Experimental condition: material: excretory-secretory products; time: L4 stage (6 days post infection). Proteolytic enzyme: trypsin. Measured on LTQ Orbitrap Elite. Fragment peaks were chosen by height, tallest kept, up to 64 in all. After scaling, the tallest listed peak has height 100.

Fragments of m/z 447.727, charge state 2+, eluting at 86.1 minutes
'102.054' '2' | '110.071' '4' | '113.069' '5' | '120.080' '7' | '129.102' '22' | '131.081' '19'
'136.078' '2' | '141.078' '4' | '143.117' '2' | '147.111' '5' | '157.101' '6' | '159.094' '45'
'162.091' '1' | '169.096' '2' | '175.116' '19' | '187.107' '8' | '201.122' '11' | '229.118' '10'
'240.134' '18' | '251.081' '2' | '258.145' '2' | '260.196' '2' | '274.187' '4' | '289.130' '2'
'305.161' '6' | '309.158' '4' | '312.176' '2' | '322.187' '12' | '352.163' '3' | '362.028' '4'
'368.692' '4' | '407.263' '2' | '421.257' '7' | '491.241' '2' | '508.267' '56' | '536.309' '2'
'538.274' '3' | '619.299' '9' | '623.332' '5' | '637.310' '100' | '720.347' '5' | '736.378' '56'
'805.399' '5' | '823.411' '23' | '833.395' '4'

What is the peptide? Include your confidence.
ASVEWFR - 99%

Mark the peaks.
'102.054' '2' immonium E | '110.071' '4' n/a | '113.069' '5' n/a | '120.080' '7' immonium F | '129.102' '22' n/a | '131.081' '19' a2
'136.078' '2' n/a | '141.078' '4' n/a | '143.117' '2' n/a | '147.111' '5' n/a | '157.101' '6' n/a | '159.094' '45' immonium W
'162.091' '1' n/a | '169.096' '2' internal SV-H2O | '175.116' '19' y1 | '187.107' '8' internal SV | '201.122' '11' internal VE-CO | '229.118' '10' internal VE
'240.134' '18' b3-H2O | '251.081' '2' n/a | '258.145' '2' b3 | '260.196' '2' n/a | '274.187' '4' n/a | '289.130' '2' n/a
'305.161' '6' y2-NH3 | '309.158' '4' n/a | '312.176' '2' n/a | '322.187' '12' y2 | '352.163' '3' n/a | '362.028' '4' n/a
'368.692' '4' y5++ | '407.263' '2' n/a | '421.257' '7' n/a | '491.241' '2' y3-NH3 | '508.267' '56' y3 | '536.309' '2' n/a
'538.274' '3' n/a | '619.299' '9' y4-H2O | '623.332' '5' n/a | '637.310' '100' y4 | '720.347' '5' n/a | '736.378' '56' y5
'805.399' '5' y6-H2O | '823.411' '23' y6 | '833.395' '4' n/a

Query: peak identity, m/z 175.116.
The signal at m/z 175.116 corresponds to y1, namely the last residue (R), charge 1+.

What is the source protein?
inorganic diphosphatase (A0A183FPE2), residues 151 to 157 (other genes whose proteins hold it: 1).